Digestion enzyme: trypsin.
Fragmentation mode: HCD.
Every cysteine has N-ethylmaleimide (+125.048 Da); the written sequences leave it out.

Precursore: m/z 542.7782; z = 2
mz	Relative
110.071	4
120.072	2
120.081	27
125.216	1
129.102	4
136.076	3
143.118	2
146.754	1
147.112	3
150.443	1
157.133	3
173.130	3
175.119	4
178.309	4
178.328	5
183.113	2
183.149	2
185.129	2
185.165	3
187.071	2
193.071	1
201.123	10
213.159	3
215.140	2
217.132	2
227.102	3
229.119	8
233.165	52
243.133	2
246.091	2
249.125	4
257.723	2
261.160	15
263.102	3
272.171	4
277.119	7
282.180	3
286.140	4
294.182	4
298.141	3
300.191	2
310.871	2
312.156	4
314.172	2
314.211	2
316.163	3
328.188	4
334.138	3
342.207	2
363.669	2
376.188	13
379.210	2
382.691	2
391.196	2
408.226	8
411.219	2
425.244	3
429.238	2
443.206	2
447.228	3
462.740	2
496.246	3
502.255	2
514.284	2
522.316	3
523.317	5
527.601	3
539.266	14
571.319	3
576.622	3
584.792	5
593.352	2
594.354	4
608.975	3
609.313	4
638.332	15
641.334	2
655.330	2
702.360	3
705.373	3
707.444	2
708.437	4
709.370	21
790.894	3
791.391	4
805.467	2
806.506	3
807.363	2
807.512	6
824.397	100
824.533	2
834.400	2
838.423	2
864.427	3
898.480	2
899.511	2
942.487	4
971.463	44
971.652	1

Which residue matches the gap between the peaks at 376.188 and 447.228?
A residue mass of 71.037, that of alanine (A), matches the observed gap of 71.040.

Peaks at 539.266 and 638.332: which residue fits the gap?
Peak-to-peak difference 99.066; matches valine (V), residue mass 99.068.

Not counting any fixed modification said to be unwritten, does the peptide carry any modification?
Modifications to report: none.

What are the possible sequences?
IFDAVMNFK
Probability correct: 99%

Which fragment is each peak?
824.397 -> y7; 233.165 -> a2; 971.463 -> y8; 120.081 -> imm F; 709.370 -> y6; 261.160 -> b2; 638.332 -> y5; 539.266 -> y4; 376.188 -> b3; 408.226 -> y3; 294.182 -> y2; 129.102 -> y1-H2O; 286.140 -> int(DAV); 447.228 -> b4; 147.112 -> y1; 263.102 -> int(FD); 334.138 -> int(FDA); 807.363 -> y7-NH3; 246.091 -> int(MN); 187.071 -> int(DA); 391.196 -> y3-NH3

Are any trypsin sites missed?
No missed cleavages.

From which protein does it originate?
Elongation factor 2 (AAT19DRAFT_14093, A0A2T0AAN7, Rhodotorula toruloides), residues 328 to 336; the same sequence is also encoded elsewhere (other genes: 3).